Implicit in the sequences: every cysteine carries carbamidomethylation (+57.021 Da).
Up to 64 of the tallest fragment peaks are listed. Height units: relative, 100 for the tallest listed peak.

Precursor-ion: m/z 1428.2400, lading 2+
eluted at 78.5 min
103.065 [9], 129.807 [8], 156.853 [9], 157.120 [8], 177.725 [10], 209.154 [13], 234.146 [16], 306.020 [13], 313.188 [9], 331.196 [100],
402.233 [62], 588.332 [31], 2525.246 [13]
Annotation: y2+ +SK 234.146; y3+ +P 331.196; y4+ +A 402.233; y6+ +SV 588.332; y3-H2O+ 313.188
Candidates, best first:
1. IYFPIRDSWNAGIMTVMSALSVAPSK picked at isotope +1 - 55%
2. IYFPIRDSWN(deam)AGIMTVMSALSVAPSK - 5%
Neutral mass: 2854.465 Da (M+1 peak)

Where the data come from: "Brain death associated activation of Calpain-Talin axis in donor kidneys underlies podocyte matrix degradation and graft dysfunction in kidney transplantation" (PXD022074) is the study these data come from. The analysed material came from Homo sapiens. The study asks whether proteolytic degradation of podocyte cytoskeletal proteins in kidneys donated after brain death relates to post-transplant graft dysfunction. Pooled donor kidney biopsies from suboptimal and good outcome groups were separated by SDS-PAGE, and gel lanes were cut into slices for protein topography and migration analysis (PROTOMAP). Each pool was run in two aliquot lanes. Conditions of this sample: run type: fraction series; material: kidney cortex biopsy, pooled; fraction: gel slice 23. Cleaved with trypsin. These spectra were measured on Q Exactive HF.